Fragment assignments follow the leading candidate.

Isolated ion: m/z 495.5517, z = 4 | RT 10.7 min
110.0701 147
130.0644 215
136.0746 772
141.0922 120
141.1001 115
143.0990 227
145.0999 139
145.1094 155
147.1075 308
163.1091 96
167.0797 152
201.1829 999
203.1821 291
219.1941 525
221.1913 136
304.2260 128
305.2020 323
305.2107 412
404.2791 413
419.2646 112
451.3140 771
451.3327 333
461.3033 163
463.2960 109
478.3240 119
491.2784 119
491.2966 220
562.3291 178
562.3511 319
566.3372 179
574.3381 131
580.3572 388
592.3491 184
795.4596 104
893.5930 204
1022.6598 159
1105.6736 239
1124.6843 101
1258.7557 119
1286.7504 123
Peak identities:
  451.3140 y1 +K(itraq8)
  580.3572 y2 +E
  404.2791 b1 +(itraq8)-V
  461.3033 b2 +G
  893.5930 b3 +K(itraq8)
  1022.6598 b4 +E
  562.3511 b5²⁺ +T
  1286.7504 b6 +Y
  1105.6736 b5-H2O
  1258.7557 a6
  491.2966 precursor-NH3⁴⁺
  136.0746 imm. Y
  305.2107 cleaved tag
Possible sequences:
- (itraq8)-VGK(itraq8)ETYLEK(itraq8), probability 99%
Chemical formula: C69[13C]21H151N20[15N]3O25 | Calculated mass: 1978.1867 Da | Mass error: -4.5 ppm | Matched intensity: 43% | Measured neutral mass: 1978.178 Da | Order not fixed by the main ion series: none

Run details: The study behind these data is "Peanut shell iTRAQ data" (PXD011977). Material from Arachis hypogaea was analysed. Recorded for this sample: run type: fraction series; material: shell; extract: high-pH reversed-phase peptide fraction; itraq channels: mixed treatment conditions. The peptides come from proteins digested with trypsin. Mass spectrometer: TripleTOF 5600.